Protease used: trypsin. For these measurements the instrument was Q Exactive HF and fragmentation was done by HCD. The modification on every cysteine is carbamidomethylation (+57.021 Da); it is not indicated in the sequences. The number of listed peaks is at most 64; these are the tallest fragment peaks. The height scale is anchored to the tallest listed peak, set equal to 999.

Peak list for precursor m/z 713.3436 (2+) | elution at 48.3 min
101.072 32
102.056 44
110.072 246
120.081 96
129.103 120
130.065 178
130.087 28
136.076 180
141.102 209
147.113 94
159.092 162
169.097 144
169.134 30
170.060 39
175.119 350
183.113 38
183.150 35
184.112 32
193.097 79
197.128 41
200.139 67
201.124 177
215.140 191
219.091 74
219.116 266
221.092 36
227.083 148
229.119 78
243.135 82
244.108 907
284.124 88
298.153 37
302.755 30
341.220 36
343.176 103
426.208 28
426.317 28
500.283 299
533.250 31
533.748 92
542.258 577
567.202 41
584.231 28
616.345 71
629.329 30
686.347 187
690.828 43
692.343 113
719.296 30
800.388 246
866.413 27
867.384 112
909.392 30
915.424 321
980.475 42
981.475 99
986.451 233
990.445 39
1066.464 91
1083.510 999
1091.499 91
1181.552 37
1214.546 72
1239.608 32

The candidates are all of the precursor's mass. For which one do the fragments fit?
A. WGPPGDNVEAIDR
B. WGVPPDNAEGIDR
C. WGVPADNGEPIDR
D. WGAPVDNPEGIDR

C fits best. Matching the b and y ions to the spectrum gives 3 for A, 7 for B, 12 for C and 6 for D.

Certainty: 0.99
Fragment ions:
102.056 → Imm-E
141.102 → internal PA-CO
159.092 → Imm-W
169.097 → internal PA
169.134 → internal VP-CO
175.119 → y1+
197.128 → internal VP
201.124 → internal ID-CO
229.119 → internal ID
244.108 → b2+
284.124 → internal PAD
343.176 → b3+
500.283 → y4+
533.250 → y10-H2O++
533.748 → y10-NH3++
542.258 → y10++
584.231 → internal PADNGE
629.329 → y5+
686.347 → y6+
800.388 → y7+
915.424 → y8+
986.451 → y9+
1083.510 → y10+
1239.608 → y12+